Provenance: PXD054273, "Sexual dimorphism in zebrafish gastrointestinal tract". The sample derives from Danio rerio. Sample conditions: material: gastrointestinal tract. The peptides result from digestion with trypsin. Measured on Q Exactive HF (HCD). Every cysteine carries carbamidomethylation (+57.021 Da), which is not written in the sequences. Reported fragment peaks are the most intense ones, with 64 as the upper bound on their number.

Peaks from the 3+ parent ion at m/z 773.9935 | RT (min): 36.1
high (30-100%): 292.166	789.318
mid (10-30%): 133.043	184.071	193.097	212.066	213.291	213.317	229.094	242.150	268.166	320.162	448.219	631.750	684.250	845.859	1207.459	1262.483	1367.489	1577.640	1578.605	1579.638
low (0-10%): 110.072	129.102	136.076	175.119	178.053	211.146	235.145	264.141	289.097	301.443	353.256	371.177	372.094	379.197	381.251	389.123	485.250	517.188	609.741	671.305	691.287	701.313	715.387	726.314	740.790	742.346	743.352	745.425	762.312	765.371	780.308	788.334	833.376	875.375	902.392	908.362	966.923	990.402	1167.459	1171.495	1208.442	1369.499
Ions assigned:
110.072	imm. H
133.043	imm. C(cam)
175.119	y1
211.146	LP internal
212.066	b2-NH3
229.094	b2
242.150	GAL internal
289.097	CQ internal
371.177	PLC internal
372.094	b3-NH3
389.123	b3
517.188	b5
684.250	y11++
701.313	y5
726.314	b7-NH3
740.790	y12++
743.352	b7
780.308	y13-H2O++
789.318	y13++
845.859	y14++
875.375	y7
902.392	y15++
990.402	y8
1207.459	y10
1367.489	y11
1577.640	y13
Peptide: NNCGALLPLCGCDSSCQTHR
Match confidence: 0.99
Mods: only the fixed ones
Formula: C89H146N32O33S4
Theoretical neutral mass: 2318.9613 Da
Backbone bonds with an ion: 12 of 19
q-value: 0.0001
Protein: CUB and zona pellucida-like domain-containing protein 1 isoform X1 (LOC110437703, A0A8M6Z2F2)
Position in protein: 93-112